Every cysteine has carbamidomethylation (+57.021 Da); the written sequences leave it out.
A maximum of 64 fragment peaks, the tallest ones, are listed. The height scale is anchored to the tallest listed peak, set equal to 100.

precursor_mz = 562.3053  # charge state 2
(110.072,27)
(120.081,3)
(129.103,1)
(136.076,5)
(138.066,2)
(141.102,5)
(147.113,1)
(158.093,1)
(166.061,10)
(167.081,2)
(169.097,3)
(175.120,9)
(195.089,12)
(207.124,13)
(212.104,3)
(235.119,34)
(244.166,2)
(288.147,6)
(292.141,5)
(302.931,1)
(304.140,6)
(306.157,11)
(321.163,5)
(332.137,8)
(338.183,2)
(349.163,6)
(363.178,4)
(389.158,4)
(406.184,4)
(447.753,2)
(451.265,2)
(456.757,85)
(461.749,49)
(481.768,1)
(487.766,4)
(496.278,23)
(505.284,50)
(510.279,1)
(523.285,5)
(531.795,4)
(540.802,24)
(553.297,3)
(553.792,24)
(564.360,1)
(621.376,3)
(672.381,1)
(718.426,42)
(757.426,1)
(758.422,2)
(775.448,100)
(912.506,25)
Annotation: 110.07 -> imm H | 136.08 -> imm Y | 158.09 -> y1-NH3 | 175.12 -> y1 | 195.09 -> int HG | 207.12 -> int PH-CO | 212.10 -> b2 | 235.12 -> int PH | 292.14 -> int PHG | 338.18 -> y2 | 349.16 -> b3 | 406.18 -> b4 | 451.27 -> y3 | 456.76 -> y8(2+) | 505.28 -> y9(2+) | 553.30 -> prec-H2O(2+) | 553.79 -> prec-NH3(2+) | 621.38 -> y5 | 718.43 -> y6 | 758.42 -> y7-NH3 | 775.45 -> y7 | 912.51 -> y8
Ranking:
1. (carb)-APHGPGLIYR: 99%
Elemental formula: C51H78N16O13
Mass error: +2.3 ppm
Share of listed intensity explained: 71%
Source protein: Alpha-2-HS-glycoprotein (AHSG, P02765)
Location: 19-28
Organism: Homo sapiens

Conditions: The sample material stems from Homo sapiens. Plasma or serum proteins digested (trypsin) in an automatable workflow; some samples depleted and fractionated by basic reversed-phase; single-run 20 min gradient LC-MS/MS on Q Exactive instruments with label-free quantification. Method used for fragmentation: HCD.